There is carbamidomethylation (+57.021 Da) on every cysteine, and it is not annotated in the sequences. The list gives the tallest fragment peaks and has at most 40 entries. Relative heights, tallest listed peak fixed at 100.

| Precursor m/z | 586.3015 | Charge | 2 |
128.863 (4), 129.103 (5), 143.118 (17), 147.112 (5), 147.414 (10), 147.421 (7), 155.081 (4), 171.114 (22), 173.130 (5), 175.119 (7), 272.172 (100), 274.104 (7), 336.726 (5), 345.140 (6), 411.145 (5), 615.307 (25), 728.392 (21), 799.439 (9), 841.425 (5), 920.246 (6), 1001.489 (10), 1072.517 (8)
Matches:
- VASDAIEVDPR | 99%
Elemental formula: C49H82N14O19
Mass error: +0.3 ppm
Explained intensity: 79%
Cleavages seen: 7 of 10
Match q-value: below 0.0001
From protein: Nucleolar protein dao-5 isoform X2 (LOC113495465, A0A7E5VNX2)
Taxon: Trichoplusia ni
Precursor neutral mass: 1170.588 Da
Order not fixed by the main ion series: S3-D4, E7-D9
Assignments: 175.119: y1 | 272.172: y2 | 615.307: y5 | 728.392: y6 | 799.439: y7 | 1001.489: y9 | 1072.517: y10 | 171.114: b2 | 143.118: a2 | 274.104: int ASD | 345.140: int ASDA

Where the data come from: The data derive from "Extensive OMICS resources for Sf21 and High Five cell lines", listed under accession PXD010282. The study covers Spodoptera frugiperda and Trichoplusia ni. Recorded for this sample: strain: High Five; material: cells; extract: tryptic peptides, high pH reversed-phase prefractionated; method: MaxQuant Andromeda peak list, HCD FTMS. The digestion used trypsin. The software merged each recognised isotope cluster into one peak at charge 1.